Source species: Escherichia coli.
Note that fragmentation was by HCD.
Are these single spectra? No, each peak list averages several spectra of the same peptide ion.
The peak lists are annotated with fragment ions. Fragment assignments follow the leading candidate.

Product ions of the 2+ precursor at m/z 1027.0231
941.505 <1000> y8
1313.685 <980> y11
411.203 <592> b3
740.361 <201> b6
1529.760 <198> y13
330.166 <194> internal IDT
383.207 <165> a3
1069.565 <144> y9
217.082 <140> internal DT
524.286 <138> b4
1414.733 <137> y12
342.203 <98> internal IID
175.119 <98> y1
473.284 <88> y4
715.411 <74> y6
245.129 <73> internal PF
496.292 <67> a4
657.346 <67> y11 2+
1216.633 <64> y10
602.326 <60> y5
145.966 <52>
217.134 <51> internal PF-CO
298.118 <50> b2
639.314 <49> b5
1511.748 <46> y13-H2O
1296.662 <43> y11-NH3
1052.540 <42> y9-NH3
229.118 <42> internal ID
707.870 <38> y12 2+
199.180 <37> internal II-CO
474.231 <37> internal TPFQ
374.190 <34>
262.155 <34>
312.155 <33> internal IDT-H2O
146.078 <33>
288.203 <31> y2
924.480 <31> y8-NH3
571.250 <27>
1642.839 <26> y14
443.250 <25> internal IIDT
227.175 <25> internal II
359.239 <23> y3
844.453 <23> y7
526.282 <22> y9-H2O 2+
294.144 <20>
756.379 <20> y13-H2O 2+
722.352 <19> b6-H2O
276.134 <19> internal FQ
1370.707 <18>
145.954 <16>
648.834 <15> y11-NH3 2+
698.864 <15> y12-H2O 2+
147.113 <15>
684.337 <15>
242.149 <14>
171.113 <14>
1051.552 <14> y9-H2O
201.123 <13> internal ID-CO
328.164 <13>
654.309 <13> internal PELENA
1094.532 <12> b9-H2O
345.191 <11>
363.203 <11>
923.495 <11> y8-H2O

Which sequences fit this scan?
Q(-17.03)WIIDTPFQPELENAIR (0.99)